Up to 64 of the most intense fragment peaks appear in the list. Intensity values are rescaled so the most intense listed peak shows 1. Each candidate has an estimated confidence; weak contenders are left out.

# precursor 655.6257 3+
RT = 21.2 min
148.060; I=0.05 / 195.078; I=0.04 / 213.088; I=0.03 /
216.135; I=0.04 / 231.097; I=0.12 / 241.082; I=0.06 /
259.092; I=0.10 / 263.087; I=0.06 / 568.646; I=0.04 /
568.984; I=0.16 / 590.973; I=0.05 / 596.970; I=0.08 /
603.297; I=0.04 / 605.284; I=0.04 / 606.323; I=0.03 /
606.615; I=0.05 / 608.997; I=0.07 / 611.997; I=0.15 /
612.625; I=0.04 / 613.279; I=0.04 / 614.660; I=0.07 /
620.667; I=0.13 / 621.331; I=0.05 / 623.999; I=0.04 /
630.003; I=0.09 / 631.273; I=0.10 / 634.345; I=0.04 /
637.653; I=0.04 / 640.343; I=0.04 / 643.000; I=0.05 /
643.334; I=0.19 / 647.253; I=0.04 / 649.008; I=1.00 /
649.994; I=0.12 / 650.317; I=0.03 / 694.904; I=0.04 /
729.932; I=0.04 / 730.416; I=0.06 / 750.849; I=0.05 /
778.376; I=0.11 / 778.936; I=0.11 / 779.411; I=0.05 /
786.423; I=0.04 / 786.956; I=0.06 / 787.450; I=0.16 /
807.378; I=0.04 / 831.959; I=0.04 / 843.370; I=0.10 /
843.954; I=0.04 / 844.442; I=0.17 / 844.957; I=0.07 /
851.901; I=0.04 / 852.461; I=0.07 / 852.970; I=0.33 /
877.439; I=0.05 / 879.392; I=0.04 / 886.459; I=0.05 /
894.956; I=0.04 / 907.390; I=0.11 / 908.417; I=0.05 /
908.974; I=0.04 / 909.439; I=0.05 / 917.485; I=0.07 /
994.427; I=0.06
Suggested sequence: NRGDSTFESKSYKMADE (90%)
Modified residues: none | Chemical formula: C81H125N23O32S | Monoisotopic mass: 1963.8582 Da | Matched intensity: 13% | Bond coverage: 8 of 16 | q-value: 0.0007 | Protein: Fibrinogen alpha chain (FGA, P02671) | Location: 590-606 | Observed mass: 1963.855 Da | Order taken from the database: N1-T6, F7-E8, Y12-K13, M14-A15
Peaks accounted for: y1 at 148.060 | y2 at 263.087 | b11^2 at 605.284 | b6-H2O at 613.279 | b6 at 631.273 | b13^2 at 750.849 | b14-H2O^2 at 807.378 | y7 at 843.370 | b15^2 at 851.901 | a8 at 879.392 | b8 at 907.390 | b9 at 994.427

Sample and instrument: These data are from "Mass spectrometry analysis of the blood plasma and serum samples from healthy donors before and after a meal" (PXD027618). Sample organism: Homo sapiens. The sample: material: blood serum; clinical group: healthy; extract: endogenous peptides (below 10 kDa ultrafiltrate, C18 desalted). Which protease was used? None; the peptides were measured undigested. Measured on Q Exactive HF.